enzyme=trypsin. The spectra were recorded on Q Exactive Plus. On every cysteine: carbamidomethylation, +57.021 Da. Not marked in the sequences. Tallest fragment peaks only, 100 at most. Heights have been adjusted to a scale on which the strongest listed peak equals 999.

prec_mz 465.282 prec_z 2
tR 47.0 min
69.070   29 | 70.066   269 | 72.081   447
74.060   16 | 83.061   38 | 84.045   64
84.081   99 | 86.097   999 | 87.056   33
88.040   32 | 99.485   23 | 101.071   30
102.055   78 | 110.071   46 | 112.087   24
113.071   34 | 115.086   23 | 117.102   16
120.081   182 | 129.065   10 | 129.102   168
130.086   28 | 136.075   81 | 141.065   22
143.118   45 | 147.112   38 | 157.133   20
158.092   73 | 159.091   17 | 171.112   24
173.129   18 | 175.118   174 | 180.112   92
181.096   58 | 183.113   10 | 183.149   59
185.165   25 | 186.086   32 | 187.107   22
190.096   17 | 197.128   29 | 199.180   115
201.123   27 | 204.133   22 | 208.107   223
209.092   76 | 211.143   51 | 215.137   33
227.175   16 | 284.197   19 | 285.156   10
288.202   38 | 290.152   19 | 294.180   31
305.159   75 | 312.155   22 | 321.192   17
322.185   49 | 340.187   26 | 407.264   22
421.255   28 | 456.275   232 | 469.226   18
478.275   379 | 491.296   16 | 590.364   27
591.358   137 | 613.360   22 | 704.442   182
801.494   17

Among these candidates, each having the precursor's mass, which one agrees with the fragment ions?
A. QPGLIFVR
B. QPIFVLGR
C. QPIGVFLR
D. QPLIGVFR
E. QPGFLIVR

D; QPLIGVFR.

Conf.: very strong, 99%
Fragment assignments: 70.066 immonium P | 72.081 immonium V | 84.045 immonium Q-NH3 | 86.097 immonium L/I | 101.071 a1+ | 112.087 immonium R-NH3 | 120.081 immonium F | 143.118 int(IG-CO) | 158.092 y1-NH3+ | 171.112 int(IG) | 175.118 y1+ | 183.149 int(PL-CO) | 199.180 int(LI-CO) | 208.107 b2-H2O+ | 209.092 b2-NH3+ | 211.143 int(PL) | 227.175 int(LI) | 284.197 int(LIG) | 305.159 y2-NH3+ | 321.192 b3-H2O+ | 322.185 y2+ | 421.255 y3+ | 456.275 precursor-H2O++ | 478.275 y4+ | 491.296 b5-H2O+ | 590.364 b6-H2O+ | 591.358 y5+ | 704.442 y6+ | 801.494 y7+